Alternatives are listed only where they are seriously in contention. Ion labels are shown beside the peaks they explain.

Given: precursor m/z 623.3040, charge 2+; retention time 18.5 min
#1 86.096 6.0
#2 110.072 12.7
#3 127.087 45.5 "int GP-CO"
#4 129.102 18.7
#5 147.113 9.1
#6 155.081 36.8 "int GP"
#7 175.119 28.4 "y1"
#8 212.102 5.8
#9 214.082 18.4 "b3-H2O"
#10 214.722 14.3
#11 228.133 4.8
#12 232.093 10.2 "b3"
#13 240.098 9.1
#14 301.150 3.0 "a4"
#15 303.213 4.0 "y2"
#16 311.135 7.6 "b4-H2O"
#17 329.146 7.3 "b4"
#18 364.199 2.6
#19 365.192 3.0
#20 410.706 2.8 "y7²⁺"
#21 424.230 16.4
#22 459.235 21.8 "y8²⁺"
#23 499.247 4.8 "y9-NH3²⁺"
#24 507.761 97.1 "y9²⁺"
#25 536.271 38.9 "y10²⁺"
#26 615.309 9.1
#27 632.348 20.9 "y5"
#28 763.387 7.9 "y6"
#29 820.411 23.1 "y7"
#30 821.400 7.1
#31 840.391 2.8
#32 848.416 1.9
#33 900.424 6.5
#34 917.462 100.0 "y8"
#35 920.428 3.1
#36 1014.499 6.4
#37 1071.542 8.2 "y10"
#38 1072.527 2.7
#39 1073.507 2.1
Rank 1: SSGPPGMSNQKR
Reliability: secure, 99%
Elemental formula: C49H84N18O18S; Error: +0.2 ppm; Species: Mus musculus; Order taken from the database: S8-Q10

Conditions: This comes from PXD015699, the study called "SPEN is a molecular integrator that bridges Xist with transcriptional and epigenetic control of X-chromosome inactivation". Taxon: Mus musculus. Experimental condition: material: nuclear extract; extract: GFP-trap immunoprecipitate. Digest: trypsin. Instrument: Q Exactive HF-X, HCD.